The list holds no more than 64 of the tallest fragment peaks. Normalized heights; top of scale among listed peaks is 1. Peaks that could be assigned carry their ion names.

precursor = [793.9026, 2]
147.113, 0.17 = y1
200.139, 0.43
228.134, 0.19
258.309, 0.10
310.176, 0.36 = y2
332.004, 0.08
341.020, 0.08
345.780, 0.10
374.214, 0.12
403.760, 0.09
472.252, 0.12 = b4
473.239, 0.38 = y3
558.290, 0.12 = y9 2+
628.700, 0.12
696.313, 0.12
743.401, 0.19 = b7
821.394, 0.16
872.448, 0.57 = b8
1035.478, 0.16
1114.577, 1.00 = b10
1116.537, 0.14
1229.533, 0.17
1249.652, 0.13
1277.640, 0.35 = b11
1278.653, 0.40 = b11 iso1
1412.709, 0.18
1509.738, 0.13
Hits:
- SRIDTAVELEYYK	strong
Theoretical neutral mass: 1585.7988 Da
Precursor error: -5.1 ppm
Matched intensity: 59%
Cleavages seen: 6 of 12
Measured neutral mass: 1585.791 Da

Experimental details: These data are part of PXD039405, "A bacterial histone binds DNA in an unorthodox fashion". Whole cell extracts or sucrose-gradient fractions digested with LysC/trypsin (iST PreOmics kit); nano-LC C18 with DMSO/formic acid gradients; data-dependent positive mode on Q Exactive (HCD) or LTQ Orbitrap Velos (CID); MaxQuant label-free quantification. Recorded for this sample: organism: Bdellovibrio bacteriovorus; material: cells; extract: whole cell extract; method: Q Exactive, HCD, 120 min gradient. The protease used was trypsin. Fragment ions were generated by HCD.